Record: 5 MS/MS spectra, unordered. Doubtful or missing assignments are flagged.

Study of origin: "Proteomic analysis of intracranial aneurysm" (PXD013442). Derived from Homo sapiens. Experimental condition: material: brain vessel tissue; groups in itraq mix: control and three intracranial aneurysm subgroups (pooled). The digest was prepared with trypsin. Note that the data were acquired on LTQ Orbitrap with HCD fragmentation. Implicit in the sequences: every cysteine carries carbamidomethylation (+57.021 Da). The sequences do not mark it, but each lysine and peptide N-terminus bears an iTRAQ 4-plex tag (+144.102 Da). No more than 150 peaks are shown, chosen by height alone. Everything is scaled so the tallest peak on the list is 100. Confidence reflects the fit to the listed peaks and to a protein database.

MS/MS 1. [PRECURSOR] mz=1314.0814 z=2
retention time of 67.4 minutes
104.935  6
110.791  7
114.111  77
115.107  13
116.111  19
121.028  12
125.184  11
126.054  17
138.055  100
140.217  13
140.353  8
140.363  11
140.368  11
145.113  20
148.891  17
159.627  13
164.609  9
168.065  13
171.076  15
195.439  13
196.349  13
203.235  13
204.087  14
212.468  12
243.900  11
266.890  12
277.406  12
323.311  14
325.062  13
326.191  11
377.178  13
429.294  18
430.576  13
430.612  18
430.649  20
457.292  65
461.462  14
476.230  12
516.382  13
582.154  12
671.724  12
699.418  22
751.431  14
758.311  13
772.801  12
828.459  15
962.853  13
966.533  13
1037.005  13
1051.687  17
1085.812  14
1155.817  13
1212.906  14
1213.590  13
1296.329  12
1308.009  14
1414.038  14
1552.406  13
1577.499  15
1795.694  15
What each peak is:
- 114.11: reporter
- 115.11: reporter
- 116.11: reporter
- 377.18: y3
- 429.29: a3
- 457.29: b3
- 699.42: b5
- 828.46: b6
Peptide: IAQLEEELEEEQGNM(ox)EAM(ox)SDR (low, 60%)

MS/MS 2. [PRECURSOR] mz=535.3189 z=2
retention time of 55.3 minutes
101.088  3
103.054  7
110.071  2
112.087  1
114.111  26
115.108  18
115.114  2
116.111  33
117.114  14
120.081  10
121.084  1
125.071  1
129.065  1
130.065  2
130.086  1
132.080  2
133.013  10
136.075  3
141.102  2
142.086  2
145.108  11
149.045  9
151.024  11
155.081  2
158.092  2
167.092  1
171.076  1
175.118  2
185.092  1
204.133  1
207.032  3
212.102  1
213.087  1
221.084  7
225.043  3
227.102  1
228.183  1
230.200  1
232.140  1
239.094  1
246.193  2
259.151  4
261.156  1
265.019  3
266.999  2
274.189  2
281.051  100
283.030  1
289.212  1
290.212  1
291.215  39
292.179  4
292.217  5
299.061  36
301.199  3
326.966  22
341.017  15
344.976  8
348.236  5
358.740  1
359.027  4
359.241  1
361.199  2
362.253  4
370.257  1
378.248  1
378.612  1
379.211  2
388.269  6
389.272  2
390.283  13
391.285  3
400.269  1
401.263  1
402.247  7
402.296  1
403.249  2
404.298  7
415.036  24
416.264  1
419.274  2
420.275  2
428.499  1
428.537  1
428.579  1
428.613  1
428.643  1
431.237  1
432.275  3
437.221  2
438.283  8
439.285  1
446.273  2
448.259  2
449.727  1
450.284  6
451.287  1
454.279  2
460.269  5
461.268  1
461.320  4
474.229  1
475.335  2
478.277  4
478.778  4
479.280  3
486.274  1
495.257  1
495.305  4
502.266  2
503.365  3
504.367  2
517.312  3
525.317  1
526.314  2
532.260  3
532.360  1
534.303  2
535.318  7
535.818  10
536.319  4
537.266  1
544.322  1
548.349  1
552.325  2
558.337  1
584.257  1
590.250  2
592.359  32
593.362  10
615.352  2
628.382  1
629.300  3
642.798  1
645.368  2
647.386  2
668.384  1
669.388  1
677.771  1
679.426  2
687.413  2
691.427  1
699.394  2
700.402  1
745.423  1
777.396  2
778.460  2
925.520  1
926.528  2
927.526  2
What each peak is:
- 114.11: reporter
- 115.11: reporter
- 115.11: reporter
- 116.11: reporter
- 117.11: reporter
- 120.08: imm(F)
- 121.08: imm(F) iso1
- 145.11: intact tag
- 274.19: y1-NH3
- 291.22: y1
- 292.18: b1
- 292.22: y1 iso1
- 361.20: b2-H2O
- 379.21: b2
- 420.28: y2-H2O
- 438.28: y2
- 439.29: y2 iso1
- 450.28: a3
- 451.29: a3 iso1
- 460.27: b3-H2O
- 461.27: b3-H2O iso1
- 478.28: b3
- 495.31: y3
- 526.31: precursor-H2O²⁺
- 535.32: precursor²⁺
- 592.36: y4
- 593.36: y4 iso1
- 691.43: y5
- 778.46: y6
Peptide: FSVPGFK (very high, 99%)
Chemical formula: C47[13C]6H80N10[15N]2O11 | Monoisotopic mass: 1068.6212 Da | Bond coverage: 6 of 6 | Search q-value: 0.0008 | From protein: Neuroblast differentiation-associated protein AHNAK (AHNAK, Q09666) | Residues whose order the peaks leave open: none

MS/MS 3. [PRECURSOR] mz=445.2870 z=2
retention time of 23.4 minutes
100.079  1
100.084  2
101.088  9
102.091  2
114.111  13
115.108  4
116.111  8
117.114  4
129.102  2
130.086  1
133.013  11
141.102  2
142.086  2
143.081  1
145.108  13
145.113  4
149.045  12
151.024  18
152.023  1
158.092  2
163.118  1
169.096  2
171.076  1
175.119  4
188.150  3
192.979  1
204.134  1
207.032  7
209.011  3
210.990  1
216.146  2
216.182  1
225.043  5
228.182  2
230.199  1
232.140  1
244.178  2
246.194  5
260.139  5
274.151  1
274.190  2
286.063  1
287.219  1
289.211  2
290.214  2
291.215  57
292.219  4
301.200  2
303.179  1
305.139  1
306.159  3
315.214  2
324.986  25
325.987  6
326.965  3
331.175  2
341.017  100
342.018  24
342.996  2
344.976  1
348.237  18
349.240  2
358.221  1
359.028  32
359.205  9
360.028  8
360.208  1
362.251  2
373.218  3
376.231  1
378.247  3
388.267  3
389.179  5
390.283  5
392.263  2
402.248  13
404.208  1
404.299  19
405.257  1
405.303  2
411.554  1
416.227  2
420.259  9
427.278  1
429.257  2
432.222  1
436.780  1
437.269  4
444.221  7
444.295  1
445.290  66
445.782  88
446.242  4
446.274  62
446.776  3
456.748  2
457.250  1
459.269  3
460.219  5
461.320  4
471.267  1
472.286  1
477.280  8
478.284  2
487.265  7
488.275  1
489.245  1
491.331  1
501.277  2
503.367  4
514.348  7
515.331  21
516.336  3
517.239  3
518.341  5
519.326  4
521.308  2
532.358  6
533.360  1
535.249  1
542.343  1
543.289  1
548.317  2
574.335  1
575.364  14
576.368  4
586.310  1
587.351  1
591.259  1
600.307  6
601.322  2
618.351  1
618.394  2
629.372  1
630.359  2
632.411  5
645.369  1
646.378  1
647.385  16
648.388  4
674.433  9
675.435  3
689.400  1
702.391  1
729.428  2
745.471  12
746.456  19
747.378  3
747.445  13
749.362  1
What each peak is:
- 114.11: reporter
- 115.11: reporter
- 116.11: reporter
- 117.11: reporter
- 145.11: intact tag
- 188.15: a1
- 216.15: b1
- 274.19: y1-NH3
- 287.22: a2
- 291.22: y1
- 292.22: y1 iso1
- 315.21: b2
- 348.24: y2
- 349.24: y2 iso1
- 429.26: b4
- 436.78: precursor-NH3²⁺
- 445.29: precursor²⁺
- 461.32: y3
- 514.35: a5
- 518.34: y4
- 542.34: b5
- 575.36: y5
- 576.37: y5 iso1
- 674.43: y6
- 675.44: y6 iso1
Peptide: AVGGLGK (very high, 99%)
Chemical formula: C34[13C]6H72N10[15N]2O10 | Monoisotopic mass: 888.5636 Da | Bond coverage: 6 of 6 | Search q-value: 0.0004 | From protein: Dermcidin (DCD, P81605) | Residues whose order the peaks leave open: none

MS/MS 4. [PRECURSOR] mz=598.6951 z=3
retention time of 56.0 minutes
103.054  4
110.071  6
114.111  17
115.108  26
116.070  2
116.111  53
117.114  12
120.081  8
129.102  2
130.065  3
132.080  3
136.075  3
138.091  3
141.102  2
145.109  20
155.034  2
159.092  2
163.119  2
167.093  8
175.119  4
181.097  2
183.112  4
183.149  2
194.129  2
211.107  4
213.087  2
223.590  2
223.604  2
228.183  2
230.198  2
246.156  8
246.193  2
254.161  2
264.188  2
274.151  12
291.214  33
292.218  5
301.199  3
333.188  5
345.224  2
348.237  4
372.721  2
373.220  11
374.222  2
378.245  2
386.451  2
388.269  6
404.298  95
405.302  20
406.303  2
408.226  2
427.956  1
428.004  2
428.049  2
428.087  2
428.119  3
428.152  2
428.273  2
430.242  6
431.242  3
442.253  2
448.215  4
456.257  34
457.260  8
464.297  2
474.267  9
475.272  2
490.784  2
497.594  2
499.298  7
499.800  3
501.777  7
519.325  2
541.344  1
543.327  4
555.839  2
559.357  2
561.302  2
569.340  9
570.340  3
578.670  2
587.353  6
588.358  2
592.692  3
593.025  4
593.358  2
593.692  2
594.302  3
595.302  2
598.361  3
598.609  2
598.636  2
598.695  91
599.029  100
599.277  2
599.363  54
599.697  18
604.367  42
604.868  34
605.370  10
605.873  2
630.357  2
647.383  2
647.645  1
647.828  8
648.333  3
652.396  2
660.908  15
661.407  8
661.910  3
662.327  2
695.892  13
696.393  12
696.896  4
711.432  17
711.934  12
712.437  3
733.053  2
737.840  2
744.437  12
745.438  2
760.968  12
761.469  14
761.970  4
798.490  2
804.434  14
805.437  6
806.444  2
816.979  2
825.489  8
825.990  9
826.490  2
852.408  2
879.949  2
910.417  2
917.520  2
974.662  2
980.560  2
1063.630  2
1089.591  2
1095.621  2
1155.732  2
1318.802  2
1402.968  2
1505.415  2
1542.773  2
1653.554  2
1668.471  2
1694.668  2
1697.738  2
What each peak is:
- 114.11: reporter
- 115.11: reporter
- 116.11: reporter
- 117.11: reporter
- 145.11: intact tag
- 246.16: a1
- 254.16: internal PR
- 274.15: b1
- 291.21: y1
- 292.22: y1 iso1
- 345.22: a2
- 372.72: y5²⁺
- 373.22: b2
- 374.22: b2 iso1
- 404.30: y2
- 405.30: y2 iso1
- 406.30: y2 iso2
- 456.26: b3-H2O
- 457.26: b3-H2O iso1
- 464.30: internal PLPR
- 474.27: b3
- 475.27: b3 iso1
- 490.78: y7-NH3²⁺
- 499.30: y7²⁺
- 499.80: y7²⁺ iso1
- 519.33: y3
- 555.84: y8²⁺
- 559.36: a4
- 569.34: b4-H2O
- 570.34: b4-H2O iso1
- 587.35: b4
- 588.36: b4 iso1
- 592.69: precursor-H2O³⁺
- 593.03: precursor-H2O³⁺ iso1
- 593.36: precursor-H2O³⁺ iso2
- 593.69: precursor-H2O³⁺ iso3
- 594.30: internal PRPQD
- 595.30: internal PRPQD iso1
- 598.70: precursor³⁺
- 599.03: precursor³⁺ iso1
- 599.36: precursor³⁺ iso2
- 599.70: precursor³⁺ iso3
- 604.37: y9²⁺
- 604.87: y9²⁺ iso1
- 605.37: y9²⁺ iso2
- 605.87: y9²⁺ iso3
- 630.36: y4-NH3
- 647.38: y4
- 652.40: y10-NH3²⁺
- 660.91: y10²⁺
- 661.41: y10²⁺ iso1
- 661.91: y10²⁺ iso2
- 695.89: b11²⁺
- 696.39: b11²⁺ iso1
- 696.90: b11²⁺ iso2
- 711.43: y11²⁺
- 711.93: y11²⁺ iso1
- 712.44: y11²⁺ iso2
- 744.44: y5
- 745.44: y5 iso1
- 760.97: y12²⁺
- 761.47: y12²⁺ iso1
- 761.97: y12²⁺ iso2
- 980.56: y7-NH3
Peptide: EVTLPLPRPQDLK (very high, 99%)
Chemical formula: C76[13C]6H140N20[15N]2O22 | Monoisotopic mass: 1793.0655 Da | Bond coverage: 11 of 12 | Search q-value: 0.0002 | From protein: Collagen alpha-1(XII) chain (COL12A1, Q99715) | Residues whose order the peaks leave open: P7-R8

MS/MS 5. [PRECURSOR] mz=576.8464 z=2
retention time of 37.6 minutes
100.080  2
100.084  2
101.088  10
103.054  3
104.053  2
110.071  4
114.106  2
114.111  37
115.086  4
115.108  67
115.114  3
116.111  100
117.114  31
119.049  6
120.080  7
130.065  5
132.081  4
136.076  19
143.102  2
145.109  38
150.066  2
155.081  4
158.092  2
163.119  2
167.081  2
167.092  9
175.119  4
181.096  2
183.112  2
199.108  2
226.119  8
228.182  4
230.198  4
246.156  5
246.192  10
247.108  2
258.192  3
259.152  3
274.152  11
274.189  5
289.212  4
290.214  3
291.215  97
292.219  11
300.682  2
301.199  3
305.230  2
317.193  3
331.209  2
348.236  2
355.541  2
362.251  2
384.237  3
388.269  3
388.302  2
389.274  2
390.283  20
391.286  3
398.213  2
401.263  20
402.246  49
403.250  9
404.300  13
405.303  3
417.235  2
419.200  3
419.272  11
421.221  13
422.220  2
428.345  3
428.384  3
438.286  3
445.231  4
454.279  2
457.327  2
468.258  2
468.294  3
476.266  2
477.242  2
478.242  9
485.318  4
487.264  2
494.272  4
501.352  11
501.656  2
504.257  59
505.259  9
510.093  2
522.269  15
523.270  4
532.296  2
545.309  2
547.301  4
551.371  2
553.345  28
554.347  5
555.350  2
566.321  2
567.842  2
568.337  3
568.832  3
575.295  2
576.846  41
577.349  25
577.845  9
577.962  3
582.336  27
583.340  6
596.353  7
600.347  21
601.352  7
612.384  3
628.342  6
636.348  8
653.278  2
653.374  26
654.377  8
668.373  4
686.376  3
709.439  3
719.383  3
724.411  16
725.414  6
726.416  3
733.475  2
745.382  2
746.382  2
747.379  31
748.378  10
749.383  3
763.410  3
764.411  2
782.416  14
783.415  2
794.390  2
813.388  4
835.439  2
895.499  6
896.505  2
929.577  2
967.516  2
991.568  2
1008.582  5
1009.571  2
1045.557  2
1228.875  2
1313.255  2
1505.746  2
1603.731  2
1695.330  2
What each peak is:
- 114.11: reporter
- 114.11: reporter
- 115.11: reporter
- 115.11: reporter
- 116.11: reporter
- 117.11: reporter
- 136.08: imm(Y)
- 145.11: intact tag
- 230.20: a1
- 258.19: b1
- 274.19: y1-NH3
- 291.22: y1
- 292.22: y1 iso1
- 390.28: y2
- 391.29: y2 iso1
- 457.33: a3
- 468.29: b3-NH3
- 485.32: b3
- 553.35: y3
- 554.35: y3 iso1
- 555.35: y3 iso2
- 567.84: precursor-H2O²⁺
- 568.34: precursor-NH3²⁺
- 576.85: precursor²⁺
- 577.35: precursor²⁺ iso1
- 582.34: b4-H2O
- 583.34: b4-H2O iso1
- 600.35: b4
- 601.35: b4 iso1
- 668.37: y4
- 763.41: b5
- 764.41: b5 iso1
- 782.42: y5
- 783.42: y5 iso1
- 895.50: y6
- 896.51: y6 iso1
Peptide: LINDYVK (very high, 99%)
Chemical formula: C48[13C]6H89N11[15N]2O14 | Monoisotopic mass: 1151.6794 Da | Bond coverage: 6 of 6 | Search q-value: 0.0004 | From protein: Alpha-1-antichymotrypsin (SERPINA3, P01011) | Residues whose order the peaks leave open: none